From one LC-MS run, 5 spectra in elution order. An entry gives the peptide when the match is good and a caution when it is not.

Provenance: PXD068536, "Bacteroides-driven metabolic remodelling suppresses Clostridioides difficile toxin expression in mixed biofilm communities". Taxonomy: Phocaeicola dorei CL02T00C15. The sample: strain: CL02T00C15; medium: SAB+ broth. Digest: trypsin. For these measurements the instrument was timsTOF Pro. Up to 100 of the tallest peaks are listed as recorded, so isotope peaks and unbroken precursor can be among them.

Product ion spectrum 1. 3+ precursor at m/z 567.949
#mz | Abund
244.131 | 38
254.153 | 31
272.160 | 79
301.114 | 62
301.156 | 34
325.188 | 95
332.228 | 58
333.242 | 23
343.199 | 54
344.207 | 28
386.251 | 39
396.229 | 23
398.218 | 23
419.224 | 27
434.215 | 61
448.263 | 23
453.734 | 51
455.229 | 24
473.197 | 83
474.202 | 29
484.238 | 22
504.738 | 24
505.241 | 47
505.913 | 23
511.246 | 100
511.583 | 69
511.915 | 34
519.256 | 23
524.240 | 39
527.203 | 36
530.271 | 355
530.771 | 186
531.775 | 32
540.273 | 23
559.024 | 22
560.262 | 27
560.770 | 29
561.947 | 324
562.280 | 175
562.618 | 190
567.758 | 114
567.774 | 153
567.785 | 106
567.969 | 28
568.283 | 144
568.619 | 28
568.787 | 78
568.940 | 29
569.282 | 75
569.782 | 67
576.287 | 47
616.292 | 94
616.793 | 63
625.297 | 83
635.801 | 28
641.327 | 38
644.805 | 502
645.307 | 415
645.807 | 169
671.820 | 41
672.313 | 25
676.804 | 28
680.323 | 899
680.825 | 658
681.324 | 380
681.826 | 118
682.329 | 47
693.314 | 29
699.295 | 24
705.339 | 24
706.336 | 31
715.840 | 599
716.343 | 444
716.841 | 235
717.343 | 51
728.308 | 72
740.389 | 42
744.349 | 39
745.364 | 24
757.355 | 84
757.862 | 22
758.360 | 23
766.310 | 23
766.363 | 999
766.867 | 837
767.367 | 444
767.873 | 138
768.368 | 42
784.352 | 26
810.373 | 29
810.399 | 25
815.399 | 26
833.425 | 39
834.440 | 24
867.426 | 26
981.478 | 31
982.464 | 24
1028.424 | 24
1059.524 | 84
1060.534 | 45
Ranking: {"GITAAGGDPEKEEDGKK": 0.99}
What each peak is: internal-TAA (244.131), b3-H2O (254.153), b3 (272.160), internal-AGGD (301.114), b4-H2O (325.188), y3 (332.228), b4 (343.199), b5-H2O (396.229), internal-PEKE (484.238), y15³⁺ (511.246), y15³⁺ iso1 (511.583), y15³⁺ iso2 (511.915), y9²⁺ (530.271), y9²⁺ iso1 (530.771), parent-H2O³⁺ (561.947), parent-H2O³⁺ iso1 (562.280), parent-H2O³⁺ iso2 (562.618), y11²⁺ (616.292), y11²⁺ iso1 (616.793), b8-H2O (625.297), y12-H2O²⁺ (635.801), y12²⁺ (644.805), y12²⁺ iso1 (645.307), y12²⁺ iso2 (645.807), b14-H2O²⁺ (676.804), y13²⁺ (680.323), y13²⁺ iso1 (680.825), y13²⁺ iso2 (681.324), y13²⁺ iso3 (681.826), y6 (705.339), y14²⁺ (715.840), y14²⁺ iso1 (716.343), y14²⁺ iso2 (716.841), y14²⁺ iso3 (717.343), internal-PEKEED (728.308), y15-H2O²⁺ (757.355), y15-H2O²⁺ iso1 (757.862), y15-H2O²⁺ iso2 (758.360), y15²⁺ (766.363), y15²⁺ iso1 (766.867), y15²⁺ iso2 (767.367), y15²⁺ iso3 (767.873), y7 (833.425), y9 (1059.524), y9 iso1 (1060.534)

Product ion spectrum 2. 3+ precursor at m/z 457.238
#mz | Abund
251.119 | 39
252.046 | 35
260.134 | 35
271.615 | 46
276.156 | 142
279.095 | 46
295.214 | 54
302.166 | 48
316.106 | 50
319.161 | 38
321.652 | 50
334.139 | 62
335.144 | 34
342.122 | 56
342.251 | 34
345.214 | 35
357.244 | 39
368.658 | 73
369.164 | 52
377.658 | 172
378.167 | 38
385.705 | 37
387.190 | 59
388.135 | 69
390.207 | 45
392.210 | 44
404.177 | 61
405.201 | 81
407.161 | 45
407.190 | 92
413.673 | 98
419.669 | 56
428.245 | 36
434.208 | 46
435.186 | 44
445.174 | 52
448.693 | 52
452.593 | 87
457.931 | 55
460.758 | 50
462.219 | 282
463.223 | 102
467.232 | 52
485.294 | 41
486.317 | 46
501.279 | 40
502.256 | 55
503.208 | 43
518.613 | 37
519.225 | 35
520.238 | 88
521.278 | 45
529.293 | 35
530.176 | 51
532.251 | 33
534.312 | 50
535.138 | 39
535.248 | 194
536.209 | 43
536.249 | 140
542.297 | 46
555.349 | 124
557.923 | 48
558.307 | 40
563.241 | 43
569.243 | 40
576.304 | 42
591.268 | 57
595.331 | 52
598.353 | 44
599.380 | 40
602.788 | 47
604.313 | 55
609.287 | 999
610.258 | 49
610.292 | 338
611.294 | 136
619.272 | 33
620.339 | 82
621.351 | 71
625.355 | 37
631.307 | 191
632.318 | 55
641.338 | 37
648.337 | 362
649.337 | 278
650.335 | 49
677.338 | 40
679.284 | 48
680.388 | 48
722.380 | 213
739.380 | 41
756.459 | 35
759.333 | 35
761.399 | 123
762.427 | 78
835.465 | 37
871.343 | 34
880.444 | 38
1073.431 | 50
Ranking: {"KDYQLLFGEEK": 0.99}
What each peak is: y2 (276.156), internal-FGE (334.139), y3-H2O (387.190), y3 (405.201), b3 (407.190), y4 (462.219), y4 iso1 (463.223), internal-DYQL (520.238), b4 (535.248), b4 iso1 (536.249), y5-H2O (591.268), y5 (609.287), y5 iso1 (610.292), y5 iso2 (611.294), a5 (620.339), b5-NH3 (631.307), b5 (648.337), b5 iso1 (649.337), b5 iso2 (650.335), y6 (722.380), y7 (835.465)

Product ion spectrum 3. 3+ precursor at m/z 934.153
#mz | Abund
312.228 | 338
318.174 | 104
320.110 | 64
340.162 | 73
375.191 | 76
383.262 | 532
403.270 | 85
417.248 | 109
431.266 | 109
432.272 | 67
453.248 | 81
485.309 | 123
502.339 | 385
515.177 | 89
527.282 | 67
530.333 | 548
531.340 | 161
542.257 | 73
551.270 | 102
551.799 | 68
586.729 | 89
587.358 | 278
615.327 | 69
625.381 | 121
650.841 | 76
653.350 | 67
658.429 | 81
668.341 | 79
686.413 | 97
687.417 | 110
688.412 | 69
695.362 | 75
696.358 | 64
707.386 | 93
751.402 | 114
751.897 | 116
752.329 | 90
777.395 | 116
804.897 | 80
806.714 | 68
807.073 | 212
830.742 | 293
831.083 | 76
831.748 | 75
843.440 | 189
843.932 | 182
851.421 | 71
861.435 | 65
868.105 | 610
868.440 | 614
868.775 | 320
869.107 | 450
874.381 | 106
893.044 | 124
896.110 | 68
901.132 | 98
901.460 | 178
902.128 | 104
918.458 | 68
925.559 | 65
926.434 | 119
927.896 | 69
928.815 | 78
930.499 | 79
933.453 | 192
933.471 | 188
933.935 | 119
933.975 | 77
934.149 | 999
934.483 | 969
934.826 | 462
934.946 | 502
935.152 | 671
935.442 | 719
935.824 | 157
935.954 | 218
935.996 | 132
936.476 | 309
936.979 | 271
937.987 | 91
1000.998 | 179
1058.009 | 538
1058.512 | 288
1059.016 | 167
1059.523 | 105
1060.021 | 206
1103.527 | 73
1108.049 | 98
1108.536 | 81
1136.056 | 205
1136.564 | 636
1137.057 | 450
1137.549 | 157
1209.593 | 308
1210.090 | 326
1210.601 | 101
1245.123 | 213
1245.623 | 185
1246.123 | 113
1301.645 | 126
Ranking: {"VVLAFGVDQGEGQLSAKPELENTAAEK": 0.99}
What each peak is: b3 (312.228), b4 (383.262), internal-VLAF (431.266), internal-VLAF iso1 (432.272), a5 (502.339), b5 (530.333), b5 iso1 (531.340), y10²⁺ (551.270), b6 (587.358), y11²⁺ (615.327), y12²⁺ (650.841), a7 (658.429), b7 (686.413), y16²⁺ (843.440), y25³⁺ (868.105), y25³⁺ iso1 (868.440), y25³⁺ iso2 (868.775), y25³⁺ iso3 (869.107), parent³⁺ (934.149), parent³⁺ iso1 (934.483), y18²⁺ (936.476), y18²⁺ iso1 (936.979), y20²⁺ (1058.009), y20²⁺ iso1 (1058.512), y20²⁺ iso2 (1059.016), y20²⁺ iso3 (1059.523), y22²⁺ (1136.056), y23²⁺ (1209.593), y23²⁺ iso1 (1210.090), y23²⁺ iso2 (1210.601), y24²⁺ (1245.123), y24²⁺ iso1 (1245.623), y24²⁺ iso2 (1246.123), y25²⁺ (1301.645)

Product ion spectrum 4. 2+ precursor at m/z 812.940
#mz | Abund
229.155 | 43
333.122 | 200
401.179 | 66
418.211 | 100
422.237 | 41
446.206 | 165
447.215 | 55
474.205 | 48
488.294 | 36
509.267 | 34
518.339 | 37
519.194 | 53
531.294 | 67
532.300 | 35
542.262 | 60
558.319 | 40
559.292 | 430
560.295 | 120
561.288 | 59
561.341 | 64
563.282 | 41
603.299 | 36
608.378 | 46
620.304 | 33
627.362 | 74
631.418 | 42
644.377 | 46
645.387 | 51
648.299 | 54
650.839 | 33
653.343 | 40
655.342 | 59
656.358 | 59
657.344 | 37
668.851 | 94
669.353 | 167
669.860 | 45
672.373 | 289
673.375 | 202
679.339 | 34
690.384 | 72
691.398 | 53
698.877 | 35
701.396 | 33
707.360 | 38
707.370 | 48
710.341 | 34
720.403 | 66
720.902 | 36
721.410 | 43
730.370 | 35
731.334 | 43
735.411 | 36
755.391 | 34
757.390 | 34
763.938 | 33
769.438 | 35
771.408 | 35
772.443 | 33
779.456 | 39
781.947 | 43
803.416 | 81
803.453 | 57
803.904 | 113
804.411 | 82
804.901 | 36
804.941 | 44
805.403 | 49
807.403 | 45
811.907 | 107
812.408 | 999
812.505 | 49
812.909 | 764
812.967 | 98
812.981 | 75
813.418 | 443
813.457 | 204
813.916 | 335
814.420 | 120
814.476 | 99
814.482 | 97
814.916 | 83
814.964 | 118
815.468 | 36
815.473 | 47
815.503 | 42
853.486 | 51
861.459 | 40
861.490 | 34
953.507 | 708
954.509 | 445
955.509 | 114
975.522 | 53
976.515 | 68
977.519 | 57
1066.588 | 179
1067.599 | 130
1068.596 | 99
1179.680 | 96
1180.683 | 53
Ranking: {"GQM(ox)ILIPVTFYAQK": 0.99}
What each peak is: b3 (333.122), a4 (418.211), b4 (446.206), y4 (509.267), a5 (531.294), a5 iso1 (532.300), b5-NH3 (542.262), b5 (559.292), b5 iso1 (560.295), b6-CH4SO (608.378), a6 (644.377), b6-NH3 (655.342), b6 (672.373), b6 iso1 (673.375), y12²⁺ (720.403), y12²⁺ iso1 (720.902), y12²⁺ iso2 (721.410), y6 (757.390), b7 (769.438), y8 (953.507), y8 iso1 (954.509), y8 iso2 (955.509), y9 (1066.588), y9 iso1 (1067.599), y9 iso2 (1068.596), y10 (1179.680), y10 iso1 (1180.683)

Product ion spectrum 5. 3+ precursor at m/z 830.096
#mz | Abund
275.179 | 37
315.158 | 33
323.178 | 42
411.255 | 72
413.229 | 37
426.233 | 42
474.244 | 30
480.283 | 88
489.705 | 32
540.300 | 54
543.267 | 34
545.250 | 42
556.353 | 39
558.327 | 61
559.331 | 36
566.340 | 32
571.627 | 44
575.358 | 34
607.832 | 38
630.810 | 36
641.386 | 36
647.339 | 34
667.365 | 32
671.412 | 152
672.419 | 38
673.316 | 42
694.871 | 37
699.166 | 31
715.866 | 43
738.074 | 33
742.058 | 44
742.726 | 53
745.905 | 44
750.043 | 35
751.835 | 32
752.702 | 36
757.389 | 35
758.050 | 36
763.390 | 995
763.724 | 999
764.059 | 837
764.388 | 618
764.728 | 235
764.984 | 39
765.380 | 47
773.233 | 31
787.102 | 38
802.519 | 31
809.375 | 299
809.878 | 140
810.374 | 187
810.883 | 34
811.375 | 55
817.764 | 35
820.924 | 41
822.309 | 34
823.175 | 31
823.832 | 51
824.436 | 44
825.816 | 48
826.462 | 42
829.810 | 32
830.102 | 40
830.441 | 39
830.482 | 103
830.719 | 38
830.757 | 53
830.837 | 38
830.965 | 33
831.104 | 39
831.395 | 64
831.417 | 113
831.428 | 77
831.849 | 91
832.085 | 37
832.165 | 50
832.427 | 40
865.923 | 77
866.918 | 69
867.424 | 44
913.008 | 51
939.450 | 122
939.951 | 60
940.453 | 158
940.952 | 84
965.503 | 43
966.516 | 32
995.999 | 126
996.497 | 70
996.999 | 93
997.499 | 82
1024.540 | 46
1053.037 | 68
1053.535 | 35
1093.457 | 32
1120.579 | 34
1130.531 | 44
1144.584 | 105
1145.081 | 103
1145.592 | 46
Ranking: {"SIPSILFIPMEGKPEM(ox)AQGAMPK": 0.60, "SIPSILFIPMEGKPEMAQGAM(ox)PK": 0.25, "other": 0.15}
The fragments leave the site open.
What each peak is for the first candidate: b5-H2O (480.283), y12²⁺ (630.810), y14-H2O²⁺ (751.835), y21³⁺ (763.390), y21³⁺ iso1 (763.724), y21³⁺ iso2 (764.059), y21³⁺ iso3 (764.388), y15²⁺ (809.375), y15²⁺ iso1 (809.878), y15²⁺ iso2 (810.374), parent-NH3³⁺ (824.436), parent³⁺ (830.102), parent³⁺ iso1 (830.441), y16²⁺ (865.923), y17²⁺ (939.450), y17²⁺ iso1 (939.951), y18²⁺ (995.999), y18²⁺ iso1 (996.497), y18²⁺ iso2 (996.999), y18²⁺ iso3 (997.499), y21²⁺ (1144.584), y21²⁺ iso1 (1145.081), y21²⁺ iso2 (1145.592)